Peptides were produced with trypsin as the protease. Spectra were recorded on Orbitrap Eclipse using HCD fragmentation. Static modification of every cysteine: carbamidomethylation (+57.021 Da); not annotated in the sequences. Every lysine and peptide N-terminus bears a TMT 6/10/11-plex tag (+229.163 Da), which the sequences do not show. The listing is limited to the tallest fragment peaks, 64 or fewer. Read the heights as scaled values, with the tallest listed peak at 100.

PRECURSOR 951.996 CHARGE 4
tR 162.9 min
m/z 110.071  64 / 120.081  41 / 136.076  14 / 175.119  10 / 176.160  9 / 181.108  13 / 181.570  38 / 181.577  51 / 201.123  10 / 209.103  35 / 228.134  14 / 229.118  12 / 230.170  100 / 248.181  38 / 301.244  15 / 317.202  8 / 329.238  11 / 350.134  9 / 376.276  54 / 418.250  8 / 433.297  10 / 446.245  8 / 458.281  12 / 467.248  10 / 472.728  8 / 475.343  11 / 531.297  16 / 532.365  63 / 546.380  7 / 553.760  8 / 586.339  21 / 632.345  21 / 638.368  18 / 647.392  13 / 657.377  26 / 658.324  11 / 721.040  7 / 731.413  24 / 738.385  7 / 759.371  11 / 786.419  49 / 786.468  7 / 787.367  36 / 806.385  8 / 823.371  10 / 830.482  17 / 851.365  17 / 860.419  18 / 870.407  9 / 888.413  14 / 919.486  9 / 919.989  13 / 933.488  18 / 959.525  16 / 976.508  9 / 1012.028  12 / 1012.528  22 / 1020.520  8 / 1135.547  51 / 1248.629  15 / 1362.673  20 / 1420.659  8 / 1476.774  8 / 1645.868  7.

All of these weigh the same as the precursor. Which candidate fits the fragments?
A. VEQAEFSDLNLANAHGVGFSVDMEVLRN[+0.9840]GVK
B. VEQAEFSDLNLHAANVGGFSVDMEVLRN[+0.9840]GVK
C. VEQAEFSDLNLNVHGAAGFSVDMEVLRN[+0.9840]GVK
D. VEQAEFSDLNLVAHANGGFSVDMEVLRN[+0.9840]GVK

The answer is VEQAEFSDLNLVAHANGGFSVDMEVLRN[+0.9840]GVK, option D.

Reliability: 99%
Explained peaks: 110.07 imm(H), 120.08 imm(F), 181.11 int(AH-CO), 201.12 int(DL-CO), 209.10 int(AH), 228.13 int(LN), 229.12 int(DL), 230.17 cleaved tag, 301.24 a1, 329.24 b1, 350.13 int(FSD), 376.28 y1, 458.28 b2, 475.34 y2, 532.37 y3, 586.34 b3, 638.37 y9^2, 647.39 y4, 657.38 b4, 786.42 b5, 786.47 y5-NH3, 919.49 y15^2, 919.99 y15^2 isotope, 933.49 b6, 976.51 y16^2, 1012.03 y17^2, 1012.53 y17^2 isotope, 1020.52 b7, 1135.55 b8, 1248.63 b9, 1362.67 b10, 1645.87 b13